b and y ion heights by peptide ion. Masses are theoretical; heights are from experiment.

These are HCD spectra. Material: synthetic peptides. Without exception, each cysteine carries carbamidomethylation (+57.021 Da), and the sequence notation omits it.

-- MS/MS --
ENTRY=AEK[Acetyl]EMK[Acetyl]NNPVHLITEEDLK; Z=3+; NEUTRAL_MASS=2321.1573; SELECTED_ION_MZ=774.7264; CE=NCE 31
[147.113, 53] y1
[201.087, 32] b2
[260.197, 90] y2
[371.193, 84] b3
[375.224, 22] y3
[500.235, 27] b4
[504.266, 11] y4
[549.295, 26] y9²⁺
[633.309, 9] y5
[647.356, 32] y11²⁺
[704.378, 25] y12²⁺
[734.357, 49] y6
[761.399, 38] y13²⁺
[846.452, 47] y14²⁺
[847.441, 54] y7
[911.972, 100] y15²⁺
[960.525, 45] y8
[976.493, 81] y16²⁺
[1061.546, 35] y17²⁺
[1097.584, 70] y9
[1293.705, 42] y11
[1407.748, 6] y12

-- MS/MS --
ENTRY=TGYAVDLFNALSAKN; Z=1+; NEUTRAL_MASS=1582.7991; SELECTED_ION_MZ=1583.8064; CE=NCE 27
[603.346, 31] y6
[607.272, 25] b6
[717.389, 52] y7
[720.356, 19] b7
[864.457, 28] y8
[867.425, 15] b8
[977.541, 44] y9
[981.468, 16] b9
[1052.505, 100] b10
[1092.568, 35] y10
[1165.589, 37] b11
[1252.621, 19] b12
[1323.658, 15] b13

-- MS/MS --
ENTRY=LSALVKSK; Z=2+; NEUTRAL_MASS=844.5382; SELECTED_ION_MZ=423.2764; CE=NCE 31
[147.113, 12] y1
[201.123, 34] b2
[234.145, 23] y2
[272.160, 36] b3
[287.700, 6] y5²⁺
[323.218, 12] y6²⁺
[362.240, 40] y3
[366.734, 11] y7²⁺
[385.245, 1] b4
[461.308, 44] y4
[574.392, 40] y5
[645.429, 76] y6
[732.461, 100] y7

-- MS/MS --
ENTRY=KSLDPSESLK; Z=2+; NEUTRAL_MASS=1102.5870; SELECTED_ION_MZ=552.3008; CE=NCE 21
[147.113, 9] y1
[216.134, 7] b2
[260.197, 2] y2
[329.218, 6] b3
[347.229, 12] y3
[444.245, 78] b4
[660.356, 100] y6
[757.373, 11] b7
[775.383, 13] y7
[844.405, 7] b8
[888.467, 25] y8
[957.489, 19] b9
[975.499, 97] y9

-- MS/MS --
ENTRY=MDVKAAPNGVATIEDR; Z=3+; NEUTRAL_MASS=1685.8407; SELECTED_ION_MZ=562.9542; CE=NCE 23
[175.119, 3] y1
[247.075, 7] b2
[290.146, 7] y2
[317.164, 7] y5²⁺
[352.682, 10] y6²⁺
[402.217, 3] y7²⁺
[419.188, 23] y3
[442.718, 20] b9²⁺
[492.253, 10] b10²⁺
[527.771, 10] b11²⁺
[532.273, 33] y4
[536.275, 13] y10²⁺
[545.275, 7] b5
[578.295, 3] b12²⁺
[616.312, 20] b6
[633.320, 60] y5
[704.357, 100] y6
[720.894, 7] y14²⁺
[778.407, 7] y15²⁺
[860.447, 7] y8
[884.429, 27] b9
[983.498, 3] b10

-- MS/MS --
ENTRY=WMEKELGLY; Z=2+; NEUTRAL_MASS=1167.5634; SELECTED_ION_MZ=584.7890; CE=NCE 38
[182.081, 100] y1
[295.165, 16] y2
[318.127, 11] b2
[352.187, 2] y3
[447.170, 11] b3
[465.271, 2] y4
[575.265, 5] b4
[704.307, 9] b5
[722.408, 10] y6
[817.391, 4] b6
[851.451, 11] y7
[874.413, 20] b7
[982.491, 7] y8
[987.497, 3] b8

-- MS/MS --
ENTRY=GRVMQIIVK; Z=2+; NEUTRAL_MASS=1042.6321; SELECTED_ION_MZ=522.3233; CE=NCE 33
[147.113, 51] y1
[214.130, 2] b2
[246.181, 35] y2
[286.652, 16] b5²⁺
[343.194, 14] b6²⁺
[359.265, 7] y3
[399.736, 4] b7²⁺
[444.239, 6] b4
[472.349, 2] y4
[572.297, 52] b5
[600.408, 1] y5
[685.381, 100] b6
[731.448, 2] y6
[798.465, 75] b7
[830.517, 3] y7
[897.534, 28] b8